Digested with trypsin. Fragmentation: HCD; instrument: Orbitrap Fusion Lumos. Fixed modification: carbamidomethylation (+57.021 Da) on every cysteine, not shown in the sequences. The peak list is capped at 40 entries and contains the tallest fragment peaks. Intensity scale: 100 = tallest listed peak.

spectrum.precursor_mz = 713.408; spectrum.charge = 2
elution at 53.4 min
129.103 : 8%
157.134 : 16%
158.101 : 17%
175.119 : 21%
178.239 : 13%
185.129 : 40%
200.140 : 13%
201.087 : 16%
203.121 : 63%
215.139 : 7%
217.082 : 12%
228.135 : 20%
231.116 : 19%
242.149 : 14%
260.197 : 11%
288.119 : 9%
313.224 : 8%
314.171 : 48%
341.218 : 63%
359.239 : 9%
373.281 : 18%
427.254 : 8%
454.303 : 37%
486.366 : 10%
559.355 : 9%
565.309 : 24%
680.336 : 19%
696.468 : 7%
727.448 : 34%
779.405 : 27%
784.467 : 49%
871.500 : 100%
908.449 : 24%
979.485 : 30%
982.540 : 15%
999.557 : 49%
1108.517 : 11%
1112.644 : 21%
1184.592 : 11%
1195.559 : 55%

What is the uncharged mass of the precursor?
1424.801 Da, where the mass equals 2 times (m/z − 1.00728).

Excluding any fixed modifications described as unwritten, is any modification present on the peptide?
Negative.

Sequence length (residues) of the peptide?
The peptide has 14 residues.

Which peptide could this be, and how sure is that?
LAELQSGPATVAIR (prob. 0.99)

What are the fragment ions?
871.500 [y9] | 784.467 [y8] | 999.557 [y10] | 314.171 [b3] | 185.129 [b2] | 727.448 [y7] | 175.119 [y1] | 1112.644 [y11] | 157.134 [a2] | 201.087 [int. AE] | 982.540 [y10-NH3] | 242.149 [int. LQ] | 559.355 [y5] | 359.239 [y3] | 427.254 [b4]

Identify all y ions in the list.
y1, y3, y5, y7, y8, y9, y10 and y11.

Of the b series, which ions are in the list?
b2, b3 and b4.